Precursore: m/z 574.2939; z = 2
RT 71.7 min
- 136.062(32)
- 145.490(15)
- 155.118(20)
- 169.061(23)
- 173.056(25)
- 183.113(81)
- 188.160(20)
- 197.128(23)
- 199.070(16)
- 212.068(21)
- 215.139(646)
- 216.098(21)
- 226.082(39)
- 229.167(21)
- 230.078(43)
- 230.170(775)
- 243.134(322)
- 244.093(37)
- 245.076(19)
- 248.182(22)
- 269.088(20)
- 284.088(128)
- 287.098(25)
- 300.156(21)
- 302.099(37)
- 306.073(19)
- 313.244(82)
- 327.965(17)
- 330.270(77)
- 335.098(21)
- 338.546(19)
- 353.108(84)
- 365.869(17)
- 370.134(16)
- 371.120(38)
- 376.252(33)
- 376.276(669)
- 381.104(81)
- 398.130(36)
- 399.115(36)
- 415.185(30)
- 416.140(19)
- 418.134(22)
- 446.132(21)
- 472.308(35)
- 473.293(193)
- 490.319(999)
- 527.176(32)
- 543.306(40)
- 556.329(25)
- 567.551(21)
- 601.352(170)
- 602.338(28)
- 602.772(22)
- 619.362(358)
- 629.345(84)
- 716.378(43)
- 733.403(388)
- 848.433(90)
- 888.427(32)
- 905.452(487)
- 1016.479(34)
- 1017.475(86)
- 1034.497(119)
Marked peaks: y2+ at 490.319, cleaved tag at 230.170, y1+ at 376.276, a2+ at 215.139, y6+ at 905.452, y4+ at 733.403, y3+ at 619.362, b2+ at 243.134, y2-NH3+ at 473.293, y3-H2O+ at 601.352, internal EGD-H2O at 284.088, y7+ at 1034.497, y5+ at 848.433, y7-NH3+ at 1017.475, y4-NH3+ at 716.378, internal DN at 230.078, internal NE-H2O at 226.082, internal NE at 244.093, internal EGD at 302.099, y2-H2O+ at 472.308, y7-H2O+ at 1016.479, y6-NH3+ at 888.427, b4+ at 415.185, y3-NH3+ at 602.338, internal GD at 173.056, internal GDN at 287.098, b3+ at 300.156, internal NE-CO at 216.098, internal EGDN at 416.140
Top hit: IEGDNENK(+229.16) [very strong]
Modifications: a TMT 6/10/11-plex tag on K8; Molecular formula: C44[13C]4H79N12[15N]O19; Calculated mass: 1146.5720 Da; Precursor error: +1.1 ppm; Cleavages seen: 7 of 7; Organism: Homo sapiens

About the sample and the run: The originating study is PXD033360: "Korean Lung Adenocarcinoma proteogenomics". Origin (species): Homo sapiens. Proteogenomic study of lung adenocarcinoma in never-smokers lacking EGFR and ALK alterations, integrating genome, transcriptome and TMT-based proteome and phosphoproteome of tumors and adjacent normal tissue. Tumors were classified into proliferation, immune, angiogenesis and metabolism subgroups with distinct outcomes. Each run is one high-pH fraction of a TMT 10-plex set mixing several patients' samples. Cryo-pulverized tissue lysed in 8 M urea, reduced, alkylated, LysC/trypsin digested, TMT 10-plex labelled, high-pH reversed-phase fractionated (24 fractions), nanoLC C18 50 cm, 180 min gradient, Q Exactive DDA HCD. Sample conditions: material: lung tissue; clinical group: never-smoker lung adenocarcinoma without EGFR or ALK alteration; extract: tryptic peptides, high-pH reversed-phase fraction, global proteome; fraction: 17. Protein digestion was performed with trypsin. Acquired on Q Exactive with HCD.